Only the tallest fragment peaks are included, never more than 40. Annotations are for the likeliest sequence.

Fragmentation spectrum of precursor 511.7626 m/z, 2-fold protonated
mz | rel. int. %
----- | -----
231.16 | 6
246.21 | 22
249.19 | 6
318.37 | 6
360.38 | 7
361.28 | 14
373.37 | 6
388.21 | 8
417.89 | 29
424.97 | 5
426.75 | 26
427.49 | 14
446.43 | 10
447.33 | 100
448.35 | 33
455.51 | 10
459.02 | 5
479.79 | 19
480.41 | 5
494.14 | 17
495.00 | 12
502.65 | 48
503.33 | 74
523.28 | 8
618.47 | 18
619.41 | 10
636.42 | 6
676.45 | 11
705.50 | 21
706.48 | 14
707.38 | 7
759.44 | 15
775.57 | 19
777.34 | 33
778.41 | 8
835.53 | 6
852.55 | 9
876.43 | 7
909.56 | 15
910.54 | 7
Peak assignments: 502.65 parent-18^2, 777.34 b_8, 417.89 y_8-18^2, 426.75 y_8^2, 246.21 y_2, 705.50 y_7, 618.47 y_6, 759.44 b_8-18, 909.56 y_9, 361.28 y_3, 455.51 y_9^2, 446.43 y_9-18^2, 852.55 y_8, 778.41 b_8 13C, 388.21 b_4-17, 876.43 b_9, 910.54 y_9 13C, 318.37 b_3, 835.53 y_8-17
Top hit: LGM[Oxidation]SGTVDVK (99%)
Modifications: oxidation on M3
Molecular formula: C42H75N11O16S
Theoretical neutral mass: 1021.5114 Da
Precursor mass error: -0.7 ppm
Intensity explained: 45%
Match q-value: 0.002
Neutral mass: 1021.511 Da

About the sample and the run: The study covers Bathymodiolus thermophilus and Bathymodiolus azoricus. Conditions of this sample: material: gill tissue. Digestion enzyme: trypsin. Fragment m/z values are accurate only to about 0.5.